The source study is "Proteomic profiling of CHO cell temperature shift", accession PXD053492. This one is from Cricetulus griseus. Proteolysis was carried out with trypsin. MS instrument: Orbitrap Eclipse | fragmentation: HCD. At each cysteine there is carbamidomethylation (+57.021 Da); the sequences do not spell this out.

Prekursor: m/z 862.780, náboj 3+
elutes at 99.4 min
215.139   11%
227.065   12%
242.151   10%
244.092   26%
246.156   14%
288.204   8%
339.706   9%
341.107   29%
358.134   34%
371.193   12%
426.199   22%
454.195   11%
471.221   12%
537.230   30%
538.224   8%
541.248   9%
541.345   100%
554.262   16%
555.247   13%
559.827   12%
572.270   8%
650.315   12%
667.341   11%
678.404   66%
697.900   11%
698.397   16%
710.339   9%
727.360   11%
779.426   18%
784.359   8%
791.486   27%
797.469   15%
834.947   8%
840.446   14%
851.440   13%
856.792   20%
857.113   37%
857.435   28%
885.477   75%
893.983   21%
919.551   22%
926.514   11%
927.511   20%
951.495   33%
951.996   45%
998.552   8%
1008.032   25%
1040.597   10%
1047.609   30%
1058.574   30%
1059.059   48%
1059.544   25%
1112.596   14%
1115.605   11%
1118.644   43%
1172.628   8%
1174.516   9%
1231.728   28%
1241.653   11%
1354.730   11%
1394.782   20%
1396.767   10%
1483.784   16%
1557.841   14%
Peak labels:
  215.139 int LT
  227.065 b2-NH3
  244.092 b2
  246.156 y2
  339.706 y6++
  341.107 b3-NH3
  358.134 b3
  454.195 b4-NH3
  471.221 b4
  541.345 y5
  554.262 b5-H2O
  555.247 b5-NH3
  559.827 y10++
  572.270 b5
  667.341 b6-H2O
  678.404 y6
  697.900 y12++
  698.397 y12++ isotope
  779.426 y13++
  791.486 y7
  834.947 y14-NH3++
  856.792 p-H2O+++
  857.113 p-NH3+++
  885.477 y15-NH3++
  893.983 y15++
  919.551 y8
  951.495 y16++
  951.996 y16++ isotope
  1008.032 y17++
  1047.609 y9
  1058.574 y18++
  1118.644 y10
  1174.516 b10-H2O
  1231.728 y11
  1394.782 y12
  1557.841 y13
Possible identities:
  QDNLTIDTQYYLAQQIHPVVAR [99%]
Elemental formula: C115H180N32O36 | Calculated monoisotopic mass: 2585.3238 Da | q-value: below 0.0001 | Precursor neutral mass: 2585.318 Da | Order taken from the database: Q1-D2, T8-Q9, P18-V20, A21-R22
Further peaks fit a co-eluting peptide: IQELENLPGSLAGDLR [z=2] - b2 242.151, y2 288.204, b3 371.193, b6 727.360, b7 840.446, y12 1241.653, y13 1354.730, y14 1483.784